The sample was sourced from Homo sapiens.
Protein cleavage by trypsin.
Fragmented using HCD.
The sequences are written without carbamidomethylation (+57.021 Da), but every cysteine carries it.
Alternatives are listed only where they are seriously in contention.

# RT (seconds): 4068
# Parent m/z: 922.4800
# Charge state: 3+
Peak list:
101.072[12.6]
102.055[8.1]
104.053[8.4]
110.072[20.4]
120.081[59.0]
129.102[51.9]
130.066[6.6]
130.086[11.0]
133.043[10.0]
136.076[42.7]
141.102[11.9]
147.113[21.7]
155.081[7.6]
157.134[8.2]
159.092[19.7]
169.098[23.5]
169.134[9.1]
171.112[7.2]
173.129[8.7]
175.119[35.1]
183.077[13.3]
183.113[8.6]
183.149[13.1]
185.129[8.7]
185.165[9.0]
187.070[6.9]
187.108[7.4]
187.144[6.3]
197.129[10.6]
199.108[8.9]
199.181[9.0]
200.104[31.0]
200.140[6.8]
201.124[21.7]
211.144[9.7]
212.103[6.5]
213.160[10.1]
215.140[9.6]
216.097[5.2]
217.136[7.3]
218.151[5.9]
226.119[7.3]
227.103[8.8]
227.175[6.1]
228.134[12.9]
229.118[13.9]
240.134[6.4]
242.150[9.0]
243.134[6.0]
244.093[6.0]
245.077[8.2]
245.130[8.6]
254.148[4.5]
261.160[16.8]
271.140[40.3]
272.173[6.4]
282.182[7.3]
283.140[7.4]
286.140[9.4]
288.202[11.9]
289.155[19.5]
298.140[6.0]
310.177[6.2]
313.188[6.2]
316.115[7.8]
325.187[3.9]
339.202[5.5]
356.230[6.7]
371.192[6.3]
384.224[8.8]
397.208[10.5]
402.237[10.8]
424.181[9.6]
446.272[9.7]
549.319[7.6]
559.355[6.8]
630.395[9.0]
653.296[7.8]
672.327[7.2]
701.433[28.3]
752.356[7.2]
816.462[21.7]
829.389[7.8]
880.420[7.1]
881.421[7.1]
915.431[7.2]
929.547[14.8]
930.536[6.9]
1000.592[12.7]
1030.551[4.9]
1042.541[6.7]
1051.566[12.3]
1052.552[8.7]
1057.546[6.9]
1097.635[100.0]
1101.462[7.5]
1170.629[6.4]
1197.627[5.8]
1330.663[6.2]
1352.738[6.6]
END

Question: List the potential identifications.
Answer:
- AQAIADDAQKDLDEALPALDAALASLR (confidence 99%)

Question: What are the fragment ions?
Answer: y_1 +R at 175.119, y_2 +L at 288.202, y_4 +AS at 446.272, y_5 +L at 559.355, y_6 +A at 630.395, y_7 +A at 701.433, y_8 +D at 816.462, y_9 +L at 929.547, y_10 +A at 1000.592, y_11 +P at 1097.635, y_11++ at 549.319, b_2 +AQ at 200.104, b_3 +A at 271.140, b_4 +I at 384.224, b_2-NH3 at 183.077, a_4 at 356.230, internal ALP at 282.182, internal QAI at 313.188, internal DEA at 316.115, internal AIAD at 371.192, internal PALD at 397.208, Q immonium at 101.072, E immonium at 102.055

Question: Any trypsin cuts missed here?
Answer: Missed sites: 1, after K10.